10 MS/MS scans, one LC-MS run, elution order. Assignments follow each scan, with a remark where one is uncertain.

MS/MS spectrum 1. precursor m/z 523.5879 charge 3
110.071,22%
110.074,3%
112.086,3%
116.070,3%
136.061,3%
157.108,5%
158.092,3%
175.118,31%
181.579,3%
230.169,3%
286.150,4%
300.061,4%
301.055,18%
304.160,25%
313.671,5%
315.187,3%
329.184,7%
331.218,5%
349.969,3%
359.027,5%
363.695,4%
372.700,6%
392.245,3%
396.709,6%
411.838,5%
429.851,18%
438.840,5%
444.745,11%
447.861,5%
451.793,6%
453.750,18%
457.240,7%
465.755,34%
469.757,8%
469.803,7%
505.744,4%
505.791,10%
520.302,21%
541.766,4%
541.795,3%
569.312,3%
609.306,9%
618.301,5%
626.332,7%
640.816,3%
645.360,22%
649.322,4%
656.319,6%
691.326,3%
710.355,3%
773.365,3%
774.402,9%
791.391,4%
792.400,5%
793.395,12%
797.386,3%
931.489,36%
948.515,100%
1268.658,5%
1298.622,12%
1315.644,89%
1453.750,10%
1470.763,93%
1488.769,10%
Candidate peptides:
1. [TMTpro]-SQHSTPS[Phospho]RER	90%
Monoisotopic mass: 1567.7429 Da
Matched intensity: 18%
Species: Mus musculus
Stretches of unproven order: T5-R8
Fragment matches: 175.118 y1; 304.160 y2; 110.071 imm. H; 520.302 b2; 626.332 y5-H3PO4; 329.184 b3++; 372.700 b4++; 313.671 y5-H3PO4++; 157.108 y1-H2O; 363.695 b4-H2O++; 286.150 y2-H2O; 112.086 imm. R-NH3; 392.245 b1; 158.092 y1-NH3

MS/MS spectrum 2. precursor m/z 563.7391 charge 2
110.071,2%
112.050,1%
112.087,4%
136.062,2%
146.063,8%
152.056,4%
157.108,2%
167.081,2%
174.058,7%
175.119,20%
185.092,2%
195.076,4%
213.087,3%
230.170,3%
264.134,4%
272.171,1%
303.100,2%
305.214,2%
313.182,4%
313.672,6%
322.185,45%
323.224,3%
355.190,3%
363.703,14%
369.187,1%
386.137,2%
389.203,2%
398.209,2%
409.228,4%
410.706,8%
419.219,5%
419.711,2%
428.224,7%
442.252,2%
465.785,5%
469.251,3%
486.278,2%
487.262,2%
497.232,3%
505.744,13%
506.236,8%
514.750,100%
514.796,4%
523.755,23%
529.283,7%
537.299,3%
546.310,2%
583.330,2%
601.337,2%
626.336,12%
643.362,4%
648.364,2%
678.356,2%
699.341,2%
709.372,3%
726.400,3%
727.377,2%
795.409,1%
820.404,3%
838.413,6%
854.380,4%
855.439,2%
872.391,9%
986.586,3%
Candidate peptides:
1. [Acetyl]-MET[Phospho]PSQRR	99%
Monoisotopic mass: 1125.4638 Da
Matched intensity: 63%
Species: Mus musculus
Stretches of unproven order: S5-R7
Fragment matches: 514.750 p-H3PO4++; 322.185 y5++; 175.119 y1; 363.703 y6-H3PO4++; 626.336 y5-NH3; 146.063 a1; 529.283 y4-NH3; 174.058 b1; 428.224 y7-H3PO4++; 313.672 y5-NH3++; 313.182 y5-H2O++; 643.362 y5; 112.087 imm. R-NH3; 854.380 b7-H3PO4; 469.251 internal-PSQR; 726.400 y6-H3PO4; 386.137 b3-H3PO4; 546.310 y4; 855.439 y7-H3PO4; 303.100 b2; 167.081 internal-PS-H2O; 185.092 internal-PS; 442.252 y3-NH3; 157.108 y1-H2O

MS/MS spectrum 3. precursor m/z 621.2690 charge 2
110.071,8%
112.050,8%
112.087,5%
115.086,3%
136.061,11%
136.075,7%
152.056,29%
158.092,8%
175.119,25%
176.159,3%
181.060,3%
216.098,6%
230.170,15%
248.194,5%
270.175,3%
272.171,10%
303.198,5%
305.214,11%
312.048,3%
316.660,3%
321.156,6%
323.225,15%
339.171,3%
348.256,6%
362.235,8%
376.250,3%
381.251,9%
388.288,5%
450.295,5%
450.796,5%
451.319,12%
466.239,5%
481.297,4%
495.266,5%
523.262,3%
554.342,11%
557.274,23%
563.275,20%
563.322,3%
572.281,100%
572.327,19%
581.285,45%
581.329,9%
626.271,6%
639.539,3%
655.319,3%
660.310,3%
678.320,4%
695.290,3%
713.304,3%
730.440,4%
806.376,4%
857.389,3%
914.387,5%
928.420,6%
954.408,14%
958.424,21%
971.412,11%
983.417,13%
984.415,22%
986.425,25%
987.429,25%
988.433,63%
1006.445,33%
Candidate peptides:
1. [TMTpro]-GS[Phospho]SC[Carbamidomethyl]QYR	80%
2. [TMTpro]-GSS[Phospho]C[Carbamidomethyl]QYR	20%
Species: Mus musculus
Fragment matches, assuming the first: 572.281 p-H3PO4++; 175.119 y1; 305.214 intact tag; 158.092 y1-NH3; 362.235 b1; 136.075 imm. Y; 626.271 y4; 321.156 y2-NH3; 112.087 imm. R-NH3; 466.239 y3; 806.376 b5-H3PO4; 678.320 b4-H3PO4; 695.290 y5-H2O; 713.304 y5

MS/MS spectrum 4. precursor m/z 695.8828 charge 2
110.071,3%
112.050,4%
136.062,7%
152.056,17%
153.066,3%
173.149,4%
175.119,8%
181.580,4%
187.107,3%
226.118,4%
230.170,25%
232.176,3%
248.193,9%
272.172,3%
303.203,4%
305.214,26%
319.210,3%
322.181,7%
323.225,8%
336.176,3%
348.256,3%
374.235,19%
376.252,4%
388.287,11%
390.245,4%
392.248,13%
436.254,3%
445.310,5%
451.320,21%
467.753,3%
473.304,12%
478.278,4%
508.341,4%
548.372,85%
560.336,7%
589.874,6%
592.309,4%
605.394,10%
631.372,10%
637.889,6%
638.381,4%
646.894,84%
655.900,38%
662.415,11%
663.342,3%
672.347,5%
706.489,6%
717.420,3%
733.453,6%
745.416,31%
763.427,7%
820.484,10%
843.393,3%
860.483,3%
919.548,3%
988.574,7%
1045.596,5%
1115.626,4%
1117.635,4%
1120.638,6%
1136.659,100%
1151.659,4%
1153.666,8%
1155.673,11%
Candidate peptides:
1. [TMTpro]-S[Phospho]VSANPK[TMTpro]	98%
Monoisotopic mass: 1389.7514 Da
Matched intensity: 41%
Species: Mus musculus
Stretches of unproven order: none
Fragment matches: 548.372 y2; 646.894 p-H3PO4++; 745.416 b5-H3PO4; 305.214 intact tag; 451.320 y1; 473.304 b2-H3PO4; 662.415 y3; 820.484 y5; 631.372 b4-H3PO4; 560.336 b3-H3PO4; 733.453 y4; 919.548 y6; 843.393 b5

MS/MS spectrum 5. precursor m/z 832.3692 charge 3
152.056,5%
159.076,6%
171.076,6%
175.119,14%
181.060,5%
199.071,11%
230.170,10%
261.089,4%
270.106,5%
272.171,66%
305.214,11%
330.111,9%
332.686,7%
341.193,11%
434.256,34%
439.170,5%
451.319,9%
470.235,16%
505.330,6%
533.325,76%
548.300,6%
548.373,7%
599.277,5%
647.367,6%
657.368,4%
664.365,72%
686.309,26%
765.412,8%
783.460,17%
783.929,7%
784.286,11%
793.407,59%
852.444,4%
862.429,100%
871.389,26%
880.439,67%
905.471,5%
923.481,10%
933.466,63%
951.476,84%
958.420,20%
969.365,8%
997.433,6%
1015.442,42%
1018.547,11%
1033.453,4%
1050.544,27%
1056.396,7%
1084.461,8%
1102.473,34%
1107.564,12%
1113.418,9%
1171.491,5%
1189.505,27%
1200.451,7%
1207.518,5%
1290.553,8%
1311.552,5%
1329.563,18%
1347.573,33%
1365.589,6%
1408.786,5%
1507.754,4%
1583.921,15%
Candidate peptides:
1. [TMTpro]-EVMESAVGTSSGSGQSEES[Phospho]PR	99%
Monoisotopic mass: 2494.0855 Da
Matched intensity: 83%
Species: Mus musculus
Stretches of unproven order: T9-S10, G14-Q15, S16-E18
Fragment matches: 862.429 b5-H2O; 951.476 b6; 533.325 b2; 664.365 b3; 880.439 b5; 272.171 y2; 933.466 b6-H2O; 793.407 b4; 1015.442 y10-H3PO4; 1102.473 y11-H3PO4; 434.256 b1; 1347.573 y14-H3PO4; 1189.505 y12-H3PO4; 1050.544 b7; 686.309 y6-H3PO4; 871.389 y8-H3PO4; 958.420 y9-H3PO4; 470.235 y4-H3PO4; 175.119 y1; 1107.564 b8; 305.214 intact tag; 784.286 y6; 341.193 y3-H3PO4; 923.481 a6; 1113.418 y10; 969.365 y8; 1290.553 y13-H3PO4; 765.412 a4; 1200.451 y11; 1056.396 y9; 505.330 a2; 159.076 internal-SA; 439.170 y3; 599.277 y5-H3PO4; 261.089 internal-ME; 852.444 a5

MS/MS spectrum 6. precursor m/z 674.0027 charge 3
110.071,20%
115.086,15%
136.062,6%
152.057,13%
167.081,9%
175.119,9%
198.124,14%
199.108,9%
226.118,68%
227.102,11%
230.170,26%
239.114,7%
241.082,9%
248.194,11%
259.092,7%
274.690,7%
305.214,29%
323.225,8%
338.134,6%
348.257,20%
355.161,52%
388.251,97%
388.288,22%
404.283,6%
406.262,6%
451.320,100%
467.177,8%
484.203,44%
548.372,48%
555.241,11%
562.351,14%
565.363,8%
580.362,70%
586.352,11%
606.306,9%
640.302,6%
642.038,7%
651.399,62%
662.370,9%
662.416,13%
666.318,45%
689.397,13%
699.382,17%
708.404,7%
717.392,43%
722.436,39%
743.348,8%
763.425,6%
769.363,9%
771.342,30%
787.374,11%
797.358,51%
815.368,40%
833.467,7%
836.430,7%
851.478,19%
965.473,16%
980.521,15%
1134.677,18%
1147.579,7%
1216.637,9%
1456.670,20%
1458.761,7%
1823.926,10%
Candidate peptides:
1. [TMTpro]-T[Phospho]PTMPQEEAAEK[TMTpro]	95%
Monoisotopic mass: 2018.9881 Da
Matched intensity: 49%
Species: Mus musculus
Stretches of unproven order: T1-M4, P5-Q6
Fragment matches: 451.320 y1; 580.362 y2; 651.399 y3; 355.161 internal-PQE; 797.358 b4-H2O; 666.318 b3-H2O; 484.203 internal-PQEE; 717.392 b4-H3PO4; 815.368 b4; 722.436 y4; 305.214 intact tag; 851.478 y5; 980.521 y6; 562.351 y2-H2O; 787.374 a4; 555.241 internal-PQEEA; 586.352 b3-H3PO4; 833.467 y5-H2O

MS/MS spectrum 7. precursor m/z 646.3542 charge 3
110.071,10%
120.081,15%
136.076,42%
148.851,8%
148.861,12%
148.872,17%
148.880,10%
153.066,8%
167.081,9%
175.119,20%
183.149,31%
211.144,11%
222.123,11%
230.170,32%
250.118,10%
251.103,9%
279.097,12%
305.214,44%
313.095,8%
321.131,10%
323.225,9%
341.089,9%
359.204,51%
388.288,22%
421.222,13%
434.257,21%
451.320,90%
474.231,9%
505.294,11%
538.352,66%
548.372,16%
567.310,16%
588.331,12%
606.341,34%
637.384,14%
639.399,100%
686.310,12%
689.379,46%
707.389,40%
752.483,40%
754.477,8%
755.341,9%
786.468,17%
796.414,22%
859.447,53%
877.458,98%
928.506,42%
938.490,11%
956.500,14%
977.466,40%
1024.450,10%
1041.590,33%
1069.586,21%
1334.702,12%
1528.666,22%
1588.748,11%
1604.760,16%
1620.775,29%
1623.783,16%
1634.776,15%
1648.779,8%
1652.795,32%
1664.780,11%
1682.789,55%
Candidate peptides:
1. [TMTpro]-EATTST[Phospho]PLLTSK[TMTpro]	85%
2. [TMTpro]-EATTS[Phospho]TPLLTSK[TMTpro]	15%
Monoisotopic mass: 1936.0415 Da
Matched intensity: 38%
Species: Mus musculus
Stretches of unproven order: S5-L8
Fragment matches, assuming the first: 639.399 y3; 877.458 b6-H3PO4; 451.320 y1; 538.352 y2; 689.379 b4-H2O; 305.214 intact tag; 707.389 b4; 752.483 y4; 606.341 b3; 434.257 b1; 588.331 b3-H2O; 505.294 b2

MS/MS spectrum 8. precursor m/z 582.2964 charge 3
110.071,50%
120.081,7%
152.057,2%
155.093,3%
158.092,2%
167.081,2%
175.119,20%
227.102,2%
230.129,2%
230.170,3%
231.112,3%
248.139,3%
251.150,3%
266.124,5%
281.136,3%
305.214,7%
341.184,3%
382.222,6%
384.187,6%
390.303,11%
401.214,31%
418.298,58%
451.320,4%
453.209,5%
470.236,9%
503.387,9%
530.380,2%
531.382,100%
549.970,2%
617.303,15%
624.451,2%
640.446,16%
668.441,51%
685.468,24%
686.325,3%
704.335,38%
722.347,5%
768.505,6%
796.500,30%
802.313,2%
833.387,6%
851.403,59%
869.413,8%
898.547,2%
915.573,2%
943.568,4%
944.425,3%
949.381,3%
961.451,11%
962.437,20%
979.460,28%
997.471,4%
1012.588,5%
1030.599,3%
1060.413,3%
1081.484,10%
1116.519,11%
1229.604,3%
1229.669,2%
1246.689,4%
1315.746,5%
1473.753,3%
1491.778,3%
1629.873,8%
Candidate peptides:
1. [TMTpro]-LLHQFSFS[Phospho]PER	99%
Monoisotopic mass: 1743.8670 Da
Matched intensity: 79%
Species: Mus musculus
Stretches of unproven order: F7-S8, P9-E10
Fragment matches: 531.382 b2; 851.403 y7-H3PO4; 418.298 b1; 668.441 b3; 110.071 imm. H; 704.335 y6-H3PO4; 401.214 y3; 796.500 b4; 979.460 y8-H3PO4; 175.119 y1; 640.446 a3; 617.303 y5-H3PO4; 1116.519 y9-H3PO4; 390.303 a1; 470.236 y4-H3PO4; 503.387 a2; 305.214 intact tag; 120.081 imm. F; 768.505 a4; 384.187 y3-NH3; 1012.588 b6-H2O; 266.124 internal-HQ; 1246.689 b8-H3PO4; 943.568 b5; 1030.599 b6; 1229.604 y10-H3PO4; 949.381 y7; 251.150 internal-LH; 1060.413 y8-NH3; 915.573 a5; 802.313 y6; 158.092 y1-NH3; 227.102 internal-PE

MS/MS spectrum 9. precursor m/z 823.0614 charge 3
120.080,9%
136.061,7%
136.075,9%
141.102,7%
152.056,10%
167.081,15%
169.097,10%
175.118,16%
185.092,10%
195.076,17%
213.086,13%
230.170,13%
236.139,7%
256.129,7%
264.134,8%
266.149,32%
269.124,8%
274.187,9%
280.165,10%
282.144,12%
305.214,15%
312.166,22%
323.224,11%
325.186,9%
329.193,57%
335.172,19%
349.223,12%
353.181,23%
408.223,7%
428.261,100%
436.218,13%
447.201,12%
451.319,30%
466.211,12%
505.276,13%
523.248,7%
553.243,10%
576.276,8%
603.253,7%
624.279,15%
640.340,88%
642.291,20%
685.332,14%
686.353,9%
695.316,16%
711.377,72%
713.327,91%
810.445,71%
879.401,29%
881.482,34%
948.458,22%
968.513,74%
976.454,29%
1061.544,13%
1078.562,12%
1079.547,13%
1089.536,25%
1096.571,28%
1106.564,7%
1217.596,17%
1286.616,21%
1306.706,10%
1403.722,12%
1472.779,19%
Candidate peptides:
1. [Acetyl]-AAPPASMSAAPS[Phospho]PLQSAVAPDVPGR	40%
2. [Acetyl]-AAPPASMS[Phospho]AAPSPLQSAVAPDVPGR	30%
3. [Acetyl]-AAPPAS[Phospho]MSAAPSPLQSAVAPDVPGR	30%
Species: Mus musculus
Fragment matches, assuming the first: 428.261 y4; 640.340 y6; 968.513 y10; 711.377 y7; 810.445 y8; 329.193 y3; 881.482 y9; 266.149 internal-APP; 976.454 b11-H2O; 879.401 b10-H2O; 1096.571 y11; 353.181 internal-PPAS; 312.166 y3-NH3; 1472.779 y15-H3PO4; 175.118 y1; 167.081 b2-H2O; 213.086 internal-PD; 1079.547 y11-NH3; 1078.562 y11-H2O; 282.144 b3; 1306.706 y13; 169.097 internal-AP; 185.092 b2; 264.134 b3-H2O; 603.253 internal-PS[Phospho]PLQ; 141.102 internal-AP-CO; 256.129 internal-PAS

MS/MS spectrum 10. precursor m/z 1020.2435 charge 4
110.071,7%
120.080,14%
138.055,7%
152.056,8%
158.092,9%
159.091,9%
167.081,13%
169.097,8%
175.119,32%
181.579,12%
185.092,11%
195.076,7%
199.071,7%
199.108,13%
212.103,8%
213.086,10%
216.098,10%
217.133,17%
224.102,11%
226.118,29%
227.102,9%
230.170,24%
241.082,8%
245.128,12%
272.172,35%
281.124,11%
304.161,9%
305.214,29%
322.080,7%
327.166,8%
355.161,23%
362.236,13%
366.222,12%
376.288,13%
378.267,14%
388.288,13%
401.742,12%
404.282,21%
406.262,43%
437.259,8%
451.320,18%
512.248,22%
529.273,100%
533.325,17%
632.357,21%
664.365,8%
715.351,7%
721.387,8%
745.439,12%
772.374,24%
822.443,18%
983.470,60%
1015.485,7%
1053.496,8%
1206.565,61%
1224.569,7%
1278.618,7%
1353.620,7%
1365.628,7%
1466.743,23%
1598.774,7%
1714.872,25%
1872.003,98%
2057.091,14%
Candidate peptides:
1. [TMTpro]-TPELLTSSRPEQLDPSPFSQTSAPGS[Phospho]PNGWPQER	55%
2. [TMTpro]-TPELLTSSRPEQLDPS[Phospho]PFSQTSAPGSPNGWPQER	25%
3. [TMTpro]-TPELLTSSRPEQLDPSPFS[Phospho]QTSAPGSPNGWPQER	5%
Species: Mus musculus
Fragment matches, assuming the first: 529.273 y4; 1872.003 b14; 1206.565 y11-H3PO4; 983.470 y8; 406.262 b1; 175.119 y1; 226.118 internal-PQ; 305.214 intact tag; 772.374 y6; 355.161 internal-PEQ; 512.248 y4-NH3; 632.357 b3; 822.443 b12++; 217.133 internal-PF-CO; 378.267 a1; 120.080 imm. F; 199.108 internal-PE-CO; 167.081 internal-PS-H2O; 745.439 b4; 245.128 internal-PF; 185.092 internal-PS; 216.098 internal-SQ; 213.086 internal-DP; 227.102 internal-PE; 158.092 y1-NH3; 304.161 y2; 159.091 imm. W; 212.103 internal-PN; 169.097 internal-AP; 715.351 y5; 322.080 internal-PGS[Phospho]

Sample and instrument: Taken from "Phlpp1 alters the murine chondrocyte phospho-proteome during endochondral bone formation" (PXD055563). Source species: Mus musculus. Sample conditions: material: chondrocytes; extract: phosphopeptide enriched (Fe-NTA); fraction: 09. The protease used was trypsin. Instrument = Orbitrap Fusion Lumos.